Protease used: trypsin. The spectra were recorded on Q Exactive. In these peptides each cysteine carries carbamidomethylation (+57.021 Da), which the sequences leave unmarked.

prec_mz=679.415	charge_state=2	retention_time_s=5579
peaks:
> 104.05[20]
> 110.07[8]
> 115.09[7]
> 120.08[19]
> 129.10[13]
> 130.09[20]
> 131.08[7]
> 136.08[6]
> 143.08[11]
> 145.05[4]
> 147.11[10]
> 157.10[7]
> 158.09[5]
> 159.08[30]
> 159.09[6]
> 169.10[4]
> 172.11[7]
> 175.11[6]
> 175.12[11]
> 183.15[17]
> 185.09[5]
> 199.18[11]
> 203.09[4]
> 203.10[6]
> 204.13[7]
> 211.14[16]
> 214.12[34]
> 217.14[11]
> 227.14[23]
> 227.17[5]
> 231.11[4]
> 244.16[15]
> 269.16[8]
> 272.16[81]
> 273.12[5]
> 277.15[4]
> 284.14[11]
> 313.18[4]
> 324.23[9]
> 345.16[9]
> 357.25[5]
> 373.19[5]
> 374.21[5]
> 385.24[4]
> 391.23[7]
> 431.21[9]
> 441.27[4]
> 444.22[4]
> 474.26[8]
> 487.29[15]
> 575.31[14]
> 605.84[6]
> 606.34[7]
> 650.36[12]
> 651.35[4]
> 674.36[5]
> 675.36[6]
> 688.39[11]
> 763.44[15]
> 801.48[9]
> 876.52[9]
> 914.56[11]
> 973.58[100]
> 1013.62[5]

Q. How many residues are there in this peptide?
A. Its length is 12 residues.

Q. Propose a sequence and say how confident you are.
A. SALIPLLYLAQR
Match confidence: fairly confident

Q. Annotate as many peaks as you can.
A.
y1 175.12
y3 374.21
y4 487.29
y5 650.36
y6 763.44
y7 876.52
y8 973.58
b2 159.08
b3 272.16
b4 385.24
y1-NH3 158.09
a2 131.08
a3 244.16
a4 357.25
int(IP-CO) 183.15
int(LI-CO) 199.18
int(IP) 211.14
int(LI) 227.17
int(LY) 277.15
int(LAQ) 313.18
int(LIP) 324.23
imm Y 136.08
Apparently also in the isolation window: AAAMVLIITGNVGK (2+, m/z 679.39): b2 143.08, y1 147.11, y2 204.13, b3 214.12, b4 345.16, b5 444.22, y5 474.26, y6 575.31, y7 688.39, y8 801.48, y9 914.56